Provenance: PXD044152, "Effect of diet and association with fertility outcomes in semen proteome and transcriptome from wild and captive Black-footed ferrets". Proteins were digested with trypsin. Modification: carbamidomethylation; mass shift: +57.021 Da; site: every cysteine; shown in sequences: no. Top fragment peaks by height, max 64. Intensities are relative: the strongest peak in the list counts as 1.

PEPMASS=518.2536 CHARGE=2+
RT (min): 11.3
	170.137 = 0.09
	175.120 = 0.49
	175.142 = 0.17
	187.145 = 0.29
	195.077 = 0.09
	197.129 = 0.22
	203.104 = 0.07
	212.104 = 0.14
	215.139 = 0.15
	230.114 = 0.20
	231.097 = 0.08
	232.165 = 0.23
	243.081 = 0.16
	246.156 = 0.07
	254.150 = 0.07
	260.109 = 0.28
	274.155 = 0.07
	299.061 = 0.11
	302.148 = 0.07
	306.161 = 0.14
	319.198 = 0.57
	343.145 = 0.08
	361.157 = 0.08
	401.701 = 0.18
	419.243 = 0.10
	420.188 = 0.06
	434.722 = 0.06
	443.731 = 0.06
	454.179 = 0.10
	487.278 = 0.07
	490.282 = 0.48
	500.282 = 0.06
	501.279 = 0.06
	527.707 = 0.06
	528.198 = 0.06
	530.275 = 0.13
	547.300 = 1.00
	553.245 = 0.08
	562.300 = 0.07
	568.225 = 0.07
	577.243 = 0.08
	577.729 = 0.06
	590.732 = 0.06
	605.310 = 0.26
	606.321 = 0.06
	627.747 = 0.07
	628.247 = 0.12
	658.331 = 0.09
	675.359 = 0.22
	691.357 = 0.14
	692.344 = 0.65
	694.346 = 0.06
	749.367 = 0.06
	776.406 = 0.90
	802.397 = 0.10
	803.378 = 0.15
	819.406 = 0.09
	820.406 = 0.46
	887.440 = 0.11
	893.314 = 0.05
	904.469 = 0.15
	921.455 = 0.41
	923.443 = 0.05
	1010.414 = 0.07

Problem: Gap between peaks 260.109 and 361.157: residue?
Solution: The match is threonine (T): gap 101.048, residue mass 101.048.

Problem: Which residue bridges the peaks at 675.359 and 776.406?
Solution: Between the peaks lies a gap of 101.047, matching threonine (T), for which the residue mass is 101.048.

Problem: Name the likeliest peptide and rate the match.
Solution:
- MQTQPGFAR (near certain)

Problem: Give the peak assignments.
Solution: y1 175.120 | b2-NH3 243.081 | y2 246.156 | b2 260.109 | y5(2+) 274.155 | b3-H2O 343.145 | b3 361.157 | y8-H2O(2+) 443.731 | y5-NH3 530.275 | y5 547.300 | y6-NH3 658.331 | y6 675.359 | y7 776.406 | y8-NH3 887.440 | y8 904.469

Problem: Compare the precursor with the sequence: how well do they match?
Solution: We calculate m/z 518.2557, so the error is -4.0 ppm.

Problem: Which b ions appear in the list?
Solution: b2 and b3.

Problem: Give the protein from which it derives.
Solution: Solute carrier family 25 member 3 (M3Y4J6, Mustela putorius), residues 165 to 173 (shared; other genes: 1).